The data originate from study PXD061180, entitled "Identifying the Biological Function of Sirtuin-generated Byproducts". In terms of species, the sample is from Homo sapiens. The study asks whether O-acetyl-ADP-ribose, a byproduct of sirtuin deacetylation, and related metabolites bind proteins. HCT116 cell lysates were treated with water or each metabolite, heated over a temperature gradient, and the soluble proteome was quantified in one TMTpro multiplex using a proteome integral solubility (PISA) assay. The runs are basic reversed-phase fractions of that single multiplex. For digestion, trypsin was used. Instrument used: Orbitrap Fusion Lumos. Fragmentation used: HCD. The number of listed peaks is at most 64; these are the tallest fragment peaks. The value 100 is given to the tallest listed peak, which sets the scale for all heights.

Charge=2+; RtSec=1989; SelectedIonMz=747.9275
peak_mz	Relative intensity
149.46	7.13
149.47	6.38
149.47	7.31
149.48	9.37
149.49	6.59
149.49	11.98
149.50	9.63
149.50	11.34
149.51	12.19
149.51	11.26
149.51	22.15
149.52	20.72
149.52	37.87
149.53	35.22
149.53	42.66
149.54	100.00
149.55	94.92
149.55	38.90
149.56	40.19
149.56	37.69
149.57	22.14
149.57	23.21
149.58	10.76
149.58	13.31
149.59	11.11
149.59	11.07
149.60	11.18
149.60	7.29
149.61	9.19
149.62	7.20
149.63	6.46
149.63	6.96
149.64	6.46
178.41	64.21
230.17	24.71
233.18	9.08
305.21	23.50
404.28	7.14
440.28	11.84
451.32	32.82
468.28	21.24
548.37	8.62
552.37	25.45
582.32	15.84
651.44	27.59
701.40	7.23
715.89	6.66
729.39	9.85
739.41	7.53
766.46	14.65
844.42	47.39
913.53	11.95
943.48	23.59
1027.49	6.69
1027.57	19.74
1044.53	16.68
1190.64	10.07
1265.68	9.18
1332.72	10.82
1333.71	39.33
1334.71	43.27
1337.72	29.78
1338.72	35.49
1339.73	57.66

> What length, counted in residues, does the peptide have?
A total of 7 residues.

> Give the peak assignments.
tag ion (305.21), a1 (440.28), y1 (451.32), b1 (468.28), y2 (552.37), b2 (582.32), y3 (651.44), a3 (701.40), b3 (729.39), p-NH3++ (739.41), y4 (766.46), b4 (844.42), y5 (913.53), b5 (943.48), y6 (1027.57), b6 (1044.53)

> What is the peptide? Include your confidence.
- [TMTpro]-YNFDVTK[TMTpro]: 0.99